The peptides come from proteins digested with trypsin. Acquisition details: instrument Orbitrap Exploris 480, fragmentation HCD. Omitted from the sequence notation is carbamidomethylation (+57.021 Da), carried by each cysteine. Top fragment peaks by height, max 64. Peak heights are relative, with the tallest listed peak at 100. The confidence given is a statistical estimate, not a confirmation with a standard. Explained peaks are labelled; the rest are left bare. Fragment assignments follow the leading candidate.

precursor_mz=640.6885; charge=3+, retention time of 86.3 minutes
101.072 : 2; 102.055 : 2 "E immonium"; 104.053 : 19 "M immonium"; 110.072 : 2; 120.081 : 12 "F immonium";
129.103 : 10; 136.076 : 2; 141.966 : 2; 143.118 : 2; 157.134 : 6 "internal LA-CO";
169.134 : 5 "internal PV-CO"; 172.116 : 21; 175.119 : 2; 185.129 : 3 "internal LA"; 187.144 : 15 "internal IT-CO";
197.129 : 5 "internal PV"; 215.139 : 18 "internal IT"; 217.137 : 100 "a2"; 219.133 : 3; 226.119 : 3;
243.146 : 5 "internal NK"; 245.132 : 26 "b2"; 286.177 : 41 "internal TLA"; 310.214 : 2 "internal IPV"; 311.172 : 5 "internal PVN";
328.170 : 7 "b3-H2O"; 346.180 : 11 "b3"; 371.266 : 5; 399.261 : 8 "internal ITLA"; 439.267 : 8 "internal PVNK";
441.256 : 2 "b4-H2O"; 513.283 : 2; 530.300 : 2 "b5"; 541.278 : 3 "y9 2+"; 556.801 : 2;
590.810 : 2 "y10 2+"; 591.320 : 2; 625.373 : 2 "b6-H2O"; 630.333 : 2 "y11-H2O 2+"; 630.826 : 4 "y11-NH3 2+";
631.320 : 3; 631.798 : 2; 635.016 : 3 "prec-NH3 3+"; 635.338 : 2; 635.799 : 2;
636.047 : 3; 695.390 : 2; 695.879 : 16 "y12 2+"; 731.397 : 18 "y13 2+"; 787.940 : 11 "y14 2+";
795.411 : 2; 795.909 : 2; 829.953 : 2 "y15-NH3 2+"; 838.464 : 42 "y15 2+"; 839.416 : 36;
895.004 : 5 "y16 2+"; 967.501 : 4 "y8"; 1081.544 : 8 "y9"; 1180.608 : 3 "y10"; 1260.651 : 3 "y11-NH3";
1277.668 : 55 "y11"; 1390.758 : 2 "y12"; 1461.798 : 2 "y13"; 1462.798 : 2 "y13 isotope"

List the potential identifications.
1) MITLAIPVNKPGRFESF | 0.99

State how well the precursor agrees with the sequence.
The calculated m/z equals 640.6852; accordingly, the error equals +5.1 ppm.

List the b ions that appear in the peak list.
b2, b3 and b5.

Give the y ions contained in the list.
y8, y9, y10, y11, y12, y13, y14, y15 and y16.